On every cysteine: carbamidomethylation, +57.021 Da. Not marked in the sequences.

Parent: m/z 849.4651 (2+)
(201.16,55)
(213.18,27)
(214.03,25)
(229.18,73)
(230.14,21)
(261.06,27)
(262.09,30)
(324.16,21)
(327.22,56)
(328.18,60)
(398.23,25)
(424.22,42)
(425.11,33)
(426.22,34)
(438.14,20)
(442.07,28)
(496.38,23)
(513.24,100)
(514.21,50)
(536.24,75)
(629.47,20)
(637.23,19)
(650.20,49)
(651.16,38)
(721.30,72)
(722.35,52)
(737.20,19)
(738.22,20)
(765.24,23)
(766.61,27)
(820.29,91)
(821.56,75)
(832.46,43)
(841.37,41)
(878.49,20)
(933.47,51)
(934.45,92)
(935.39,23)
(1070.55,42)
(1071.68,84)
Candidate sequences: {"DLVNWHLVAHPLQR": "firm, 99%"}
Modifications: none | Molecular formula: C78H120N24O19 | Calculated monoisotopic mass: 1696.9162 Da | Error: -0.3 ppm | Explained intensity: 43% | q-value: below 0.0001 | From protein: Beta-xylosidase (xynB, P94489) | Precursor neutral mass: 1696.916 Da
Assigned peaks: a2 201.16, b2 229.18, b3 328.18, y3-H2O 398.23, b4-H2O 424.22, b4 442.07, y4 513.24, y5 650.20, y6 721.30, a6 737.20, b6 765.24, y7 820.29, b7 878.49, y8 933.47, y9 1070.55

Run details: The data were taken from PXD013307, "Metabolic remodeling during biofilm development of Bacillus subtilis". The sample derives from Bacillus subtilis subsp. subtilis NCIB 3610 = ATCC 6051 = DSM 10. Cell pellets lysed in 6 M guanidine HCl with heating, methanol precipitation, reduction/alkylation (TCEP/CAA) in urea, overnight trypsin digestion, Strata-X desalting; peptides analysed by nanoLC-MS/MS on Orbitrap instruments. Conditions of this sample: strain: NCIB 3610; material: pellicle biofilm cells; time: 28 h. Peptides were generated by digestion with trypsin. Fragmentation mode: HCD. The fragment scans are low resolution (about ±0.5 m/z).